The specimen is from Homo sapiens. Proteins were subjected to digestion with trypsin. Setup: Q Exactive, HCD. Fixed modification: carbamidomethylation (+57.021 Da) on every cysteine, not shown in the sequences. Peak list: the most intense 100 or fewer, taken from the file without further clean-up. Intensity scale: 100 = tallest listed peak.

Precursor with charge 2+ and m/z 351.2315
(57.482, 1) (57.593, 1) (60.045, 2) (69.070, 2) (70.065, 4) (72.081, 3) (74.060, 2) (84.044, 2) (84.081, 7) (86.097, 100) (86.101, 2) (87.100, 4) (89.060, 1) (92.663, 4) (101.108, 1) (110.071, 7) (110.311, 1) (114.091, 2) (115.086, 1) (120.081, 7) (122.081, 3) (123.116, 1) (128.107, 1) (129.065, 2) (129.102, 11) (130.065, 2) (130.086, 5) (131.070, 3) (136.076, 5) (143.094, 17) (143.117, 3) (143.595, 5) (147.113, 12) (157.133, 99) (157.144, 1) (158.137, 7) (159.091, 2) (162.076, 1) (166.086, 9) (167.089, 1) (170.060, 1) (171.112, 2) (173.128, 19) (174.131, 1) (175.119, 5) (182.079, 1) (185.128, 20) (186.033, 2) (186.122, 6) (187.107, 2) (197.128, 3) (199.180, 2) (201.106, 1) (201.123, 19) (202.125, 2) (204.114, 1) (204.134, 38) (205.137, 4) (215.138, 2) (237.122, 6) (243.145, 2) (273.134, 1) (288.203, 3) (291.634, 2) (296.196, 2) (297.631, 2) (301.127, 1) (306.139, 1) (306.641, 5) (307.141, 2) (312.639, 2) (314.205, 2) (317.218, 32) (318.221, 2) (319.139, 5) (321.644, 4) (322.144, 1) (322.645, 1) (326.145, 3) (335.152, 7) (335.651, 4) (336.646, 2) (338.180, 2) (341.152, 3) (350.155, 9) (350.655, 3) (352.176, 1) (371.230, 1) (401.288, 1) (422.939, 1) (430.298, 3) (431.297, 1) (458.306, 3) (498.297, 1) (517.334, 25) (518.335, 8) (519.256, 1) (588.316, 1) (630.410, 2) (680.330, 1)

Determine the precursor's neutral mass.
That works out to 700.448 Da: (m/z − 1.00728) × 2.

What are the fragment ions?
m/z 147.113: y1
m/z 204.134: y2
m/z 317.218: y3
m/z 430.298: y4
m/z 517.334: y5
m/z 185.128: b2
m/z 129.102: y1-18
m/z 130.086: y1-17
m/z 186.122: y2-18
m/z 187.107: y2-17
m/z 157.133: a2
m/z 143.117: internal-LG-28
m/z 171.112: internal-LG
m/z 173.128: internal-IS-28
m/z 201.123: internal-IS
m/z 296.196: internal-ISI-18
m/z 314.205: internal-ISI
m/z 371.230: internal-SILG
m/z 60.045: imm(S)
m/z 84.081: imm(K-17)
m/z 86.097: imm(L/I)
m/z 101.108: imm(K)
m/z 87.100: imm(L/I) 13C
m/z 158.137: a2 13C
m/z 174.131: internal-IS-28 13C
m/z 202.125: internal-IS 13C
m/z 205.137: y2 13C
m/z 318.221: y3 13C
m/z 431.297: y4 13C
m/z 518.335: y5 13C

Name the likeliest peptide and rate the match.
AISILGK (99%)

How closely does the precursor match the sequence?
Calculation gives m/z 351.2314, hence an error of +0.2 ppm.

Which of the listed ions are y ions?
y1, y2, y3, y4 and y5.